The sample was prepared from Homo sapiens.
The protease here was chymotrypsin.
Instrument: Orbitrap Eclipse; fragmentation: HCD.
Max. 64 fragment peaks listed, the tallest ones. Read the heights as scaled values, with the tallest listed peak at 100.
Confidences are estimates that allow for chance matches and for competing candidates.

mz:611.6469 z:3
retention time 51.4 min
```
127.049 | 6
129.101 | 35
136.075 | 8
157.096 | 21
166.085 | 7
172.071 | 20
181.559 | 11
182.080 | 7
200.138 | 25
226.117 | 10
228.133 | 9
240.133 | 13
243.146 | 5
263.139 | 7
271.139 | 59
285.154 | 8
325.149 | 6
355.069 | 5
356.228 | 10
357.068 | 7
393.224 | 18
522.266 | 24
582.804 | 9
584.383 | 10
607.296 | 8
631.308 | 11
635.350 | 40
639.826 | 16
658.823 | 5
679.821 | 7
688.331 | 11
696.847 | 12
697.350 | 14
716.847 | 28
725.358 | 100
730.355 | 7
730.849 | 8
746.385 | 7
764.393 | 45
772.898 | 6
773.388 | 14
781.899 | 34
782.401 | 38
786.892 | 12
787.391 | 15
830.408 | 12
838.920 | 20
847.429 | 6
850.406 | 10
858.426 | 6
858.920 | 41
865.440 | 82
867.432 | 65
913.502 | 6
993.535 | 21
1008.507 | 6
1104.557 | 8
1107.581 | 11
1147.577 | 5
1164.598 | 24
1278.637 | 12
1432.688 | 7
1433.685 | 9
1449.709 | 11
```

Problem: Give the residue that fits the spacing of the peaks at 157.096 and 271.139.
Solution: Gap of 114.043 observed, consistent with residue mass 114.043 for asparagine (N).

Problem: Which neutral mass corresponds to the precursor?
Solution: 1831.919 Da, found by subtracting 1.00728 from the m/z and multiplying the difference by 3.

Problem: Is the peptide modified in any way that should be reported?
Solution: The answer is no.

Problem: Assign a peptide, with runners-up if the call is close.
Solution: VGNLGNNGNKTELERAF [confident]

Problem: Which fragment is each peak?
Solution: y13 2+ at 725.358; y7 at 865.440; y16 2+ at 867.432; b3 at 271.139; y6 at 764.393; y16-NH3 2+ at 858.920; y5 at 635.350; y14 2+ isotope at 782.401; a2 at 129.101; y14 2+ at 781.899; y13-NH3 2+ at 716.847; internal NL-CO at 200.138; y10 at 1164.598; y4 at 522.266; y8 at 993.535; b2 at 157.096; internal GN at 172.071; y15 2+ at 838.920; y3 at 393.224; y11 2+ at 639.826; y14-NH3 2+ at 773.388; y12 2+ isotope at 697.350; y15-NH3 2+ at 830.408; y12 2+ at 696.847; y11 at 1278.637; y9 at 1107.581; y13 at 1449.709; y11-NH3 2+ at 631.308; y12-NH3 2+ at 688.331; y13-NH3 isotope at 1433.685; internal NL at 228.133; y10 2+ at 582.804; internal GNL at 285.154; y13-NH3 at 1432.688; y1 at 166.085; y6-H2O at 746.385; y7-H2O at 847.429; y16-H2O 2+ at 858.426; y14-H2O 2+ at 772.898; y10-NH3 at 1147.577; a3 at 243.146

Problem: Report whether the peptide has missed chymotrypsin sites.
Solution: 2 altogether: after L4 and L13.

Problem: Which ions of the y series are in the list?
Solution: y1, y3, y4, y5, y6, y7, y8, y9, y10, y11, y12, y13, y14, y15 and y16.

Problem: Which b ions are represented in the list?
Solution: b2 and b3.